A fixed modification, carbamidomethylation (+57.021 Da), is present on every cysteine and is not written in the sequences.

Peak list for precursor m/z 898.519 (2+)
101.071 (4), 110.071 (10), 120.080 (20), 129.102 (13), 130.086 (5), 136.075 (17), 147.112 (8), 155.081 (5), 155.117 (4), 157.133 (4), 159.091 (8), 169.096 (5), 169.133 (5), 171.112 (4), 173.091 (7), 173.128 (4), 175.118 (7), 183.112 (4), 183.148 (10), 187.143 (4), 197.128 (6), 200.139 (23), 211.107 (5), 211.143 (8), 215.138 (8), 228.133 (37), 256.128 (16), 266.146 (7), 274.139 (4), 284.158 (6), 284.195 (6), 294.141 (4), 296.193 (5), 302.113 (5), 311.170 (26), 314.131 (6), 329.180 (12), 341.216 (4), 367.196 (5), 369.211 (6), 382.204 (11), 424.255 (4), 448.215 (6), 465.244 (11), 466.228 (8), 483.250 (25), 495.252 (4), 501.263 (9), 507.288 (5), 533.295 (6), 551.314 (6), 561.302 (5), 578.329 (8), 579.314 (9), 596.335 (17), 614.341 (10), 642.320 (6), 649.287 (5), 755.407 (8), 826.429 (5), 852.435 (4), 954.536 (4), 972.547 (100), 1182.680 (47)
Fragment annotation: [(147.112, "y1+ +K"), (972.547, "y9+"), (1182.680, "y11+ +PI"), (228.133, "b2+ +NL"), (329.180, "b3+ +T"), (501.263, "b5+ +AT"), (614.341, "b6+ +L"), (129.102, "y1-H2O+"), (130.086, "y1-NH3+"), (954.536, "y9-H2O+"), (211.107, "b2-NH3+"), (311.170, "b3-H2O+"), (382.204, "b4-H2O+"), (483.250, "b5-H2O+"), (596.335, "b6-H2O+"), (200.139, "a2+"), (155.081, "TA-H2O internal"), (169.096, "PA internal"), (173.091, "TA internal"), (183.148, "LP-CO internal"), (187.143, "LT-CO internal"), (197.128, "LT-H2O internal"), (211.143, "LP internal"), (215.138, "LT internal"), (256.128, "TAT-H2O internal"), (266.146, "PPA internal"), (274.139, "TAT internal"), (367.196, "PPAT internal"), (448.215, "ATQF internal"), (495.252, "PPATQ internal"), (642.320, "PPATQF internal"), (101.071, "imm Q"), (120.080, "imm F")]
Proposed sequence: NLTATLPIPPATQFLAK
Reliability: 0.90
Modified residues: none | Molecular formula: C84H138N20O23 | Calculated mass: 1795.0244 Da | Matched intensity: 71% | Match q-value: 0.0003 | Order not fixed by the main ion series: N1-L2, A4-T5, P7-I8, P9-A16

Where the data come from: The sample was digested using trypsin. These spectra were measured on Q Exactive. Processing: isotope clusters collapsed and converted to charge 1; other peaks left as measured.